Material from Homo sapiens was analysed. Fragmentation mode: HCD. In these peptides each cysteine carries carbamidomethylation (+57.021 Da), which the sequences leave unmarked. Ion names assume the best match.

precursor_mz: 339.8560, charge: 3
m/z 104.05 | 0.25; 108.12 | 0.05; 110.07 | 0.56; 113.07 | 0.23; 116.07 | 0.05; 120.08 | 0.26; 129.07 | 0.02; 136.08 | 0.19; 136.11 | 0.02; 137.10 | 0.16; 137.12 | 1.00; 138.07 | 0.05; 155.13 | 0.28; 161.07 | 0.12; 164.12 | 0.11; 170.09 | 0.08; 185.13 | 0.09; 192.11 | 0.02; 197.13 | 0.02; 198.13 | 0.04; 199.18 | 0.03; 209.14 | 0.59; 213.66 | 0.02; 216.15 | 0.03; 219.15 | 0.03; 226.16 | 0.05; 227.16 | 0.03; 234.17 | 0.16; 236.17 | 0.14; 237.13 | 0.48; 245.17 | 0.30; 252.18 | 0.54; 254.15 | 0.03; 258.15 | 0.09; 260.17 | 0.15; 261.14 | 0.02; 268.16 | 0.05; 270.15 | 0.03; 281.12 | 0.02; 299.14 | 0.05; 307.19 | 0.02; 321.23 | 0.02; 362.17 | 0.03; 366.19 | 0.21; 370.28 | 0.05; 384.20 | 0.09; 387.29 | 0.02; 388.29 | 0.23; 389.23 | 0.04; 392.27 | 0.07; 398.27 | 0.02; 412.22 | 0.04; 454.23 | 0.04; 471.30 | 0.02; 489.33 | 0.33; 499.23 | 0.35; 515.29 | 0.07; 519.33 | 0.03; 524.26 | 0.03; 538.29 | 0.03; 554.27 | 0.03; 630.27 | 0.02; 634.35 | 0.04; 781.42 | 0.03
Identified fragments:
imm. M	104.05
imm. H	110.07
imm. F	120.08
a2	209.14
b2	237.13
y4++	260.17
int. VFN(deam)	362.17
b3-H2O	366.19
y3-H2O	370.28
b3	384.20
y3	388.29
b4	499.23
y4	519.33
b5	630.27
y5	634.35
y6	781.42
Peptide call: HVFN(deam)MLKK
Est. probability: 95%
Mods: deamidation on N4 | Elemental formula: C47H76N12O11S | Calculated monoisotopic mass: 1016.5477 Da | Share of listed intensity explained: 41% | Source protein: Amyloid-beta precursor protein (APP, P05067) | Position in protein: 489-496 | Precursor neutral mass: 1016.546 Da